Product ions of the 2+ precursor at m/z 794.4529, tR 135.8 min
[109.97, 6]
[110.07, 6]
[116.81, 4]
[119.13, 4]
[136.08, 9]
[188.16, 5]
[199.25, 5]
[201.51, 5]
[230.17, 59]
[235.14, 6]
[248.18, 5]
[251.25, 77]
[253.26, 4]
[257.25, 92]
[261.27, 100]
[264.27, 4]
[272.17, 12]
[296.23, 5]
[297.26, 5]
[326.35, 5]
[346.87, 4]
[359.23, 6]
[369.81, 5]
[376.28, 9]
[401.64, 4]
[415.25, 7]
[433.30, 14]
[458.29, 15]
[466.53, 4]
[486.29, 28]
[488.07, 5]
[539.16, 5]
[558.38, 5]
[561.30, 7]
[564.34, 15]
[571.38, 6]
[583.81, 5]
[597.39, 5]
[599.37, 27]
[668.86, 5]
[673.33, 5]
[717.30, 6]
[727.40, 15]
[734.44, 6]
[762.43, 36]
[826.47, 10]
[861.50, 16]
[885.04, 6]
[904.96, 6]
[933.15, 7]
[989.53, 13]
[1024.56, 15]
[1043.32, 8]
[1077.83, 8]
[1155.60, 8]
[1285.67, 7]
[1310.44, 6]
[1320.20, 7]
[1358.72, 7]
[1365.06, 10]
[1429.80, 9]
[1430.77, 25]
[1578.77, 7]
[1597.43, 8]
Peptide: [TMT6plex]-AGGAIYVYMGK[TMT6plex], 99%
Modifications: a TMT 6/10/11-plex tag on the N-terminus and a TMT 6/10/11-plex tag on K11; Molecular formula: C68[13C]8H120N14[15N]2O18S; Calculated monoisotopic mass: 1586.8896 Da; Intensity explained: 36%; Bonds covered: 8 of 10; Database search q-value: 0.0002; Protein match: Integrin alpha 6 (MGAL_10B046847, A0A8B6EP64); Protein positions: 312-322; Species: Mytilus galloprovincialis; Order not shown by the fragments: A1-G3
Interpreted peaks:
[109.97, 6] unassigned
[110.07, 6] unassigned
[116.81, 4] unassigned
[119.13, 4] unassigned
[136.08, 9] Y immonium
[188.16, 5] unassigned
[199.25, 5] unassigned
[201.51, 5] unassigned
[230.17, 59] intact tag
[235.14, 6] unassigned
[248.18, 5] unassigned
[251.25, 77] unassigned
[253.26, 4] unassigned
[257.25, 92] unassigned
[261.27, 100] unassigned
[264.27, 4] unassigned
[272.17, 12] unassigned
[296.23, 5] unassigned
[297.26, 5] unassigned
[326.35, 5] unassigned
[346.87, 4] unassigned
[359.23, 6] unassigned
[369.81, 5] unassigned
[376.28, 9] y1
[401.64, 4] unassigned
[415.25, 7] b3
[433.30, 14] y2
[458.29, 15] a4
[466.53, 4] unassigned
[486.29, 28] b4
[488.07, 5] unassigned
[539.16, 5] unassigned
[558.38, 5] unassigned
[561.30, 7] unassigned
[564.34, 15] y3
[571.38, 6] a5
[583.81, 5] unassigned
[597.39, 5] unassigned
[599.37, 27] b5
[668.86, 5] unassigned
[673.33, 5] unassigned
[717.30, 6] unassigned
[727.40, 15] y4
[734.44, 6] a6
[762.43, 36] b6
[826.47, 10] y5
[861.50, 16] b7
[885.04, 6] unassigned
[904.96, 6] unassigned
[933.15, 7] unassigned
[989.53, 13] y6
[1024.56, 15] b8
[1043.32, 8] unassigned
[1077.83, 8] unassigned
[1155.60, 8] b9
[1285.67, 7] unassigned
[1310.44, 6] unassigned
[1320.20, 7] unassigned
[1358.72, 7] unassigned
[1365.06, 10] unassigned
[1429.80, 9] unassigned
[1430.77, 25] unassigned
[1578.77, 7] unassigned
[1597.43, 8] unassigned

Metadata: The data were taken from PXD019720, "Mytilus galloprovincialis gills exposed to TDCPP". The sample was sourced from Mytilus galloprovincialis. Sample details: run type: fraction series; material: gills; mixed conditions: control, solvent control (acetone) and TDCPP 10 µg/L at 7 and 28 days; extract: high pH reversed-phase peptide fraction; fraction: fraction 7. Proteolytic enzyme: trypsin. Instrument: LTQ Orbitrap Elite.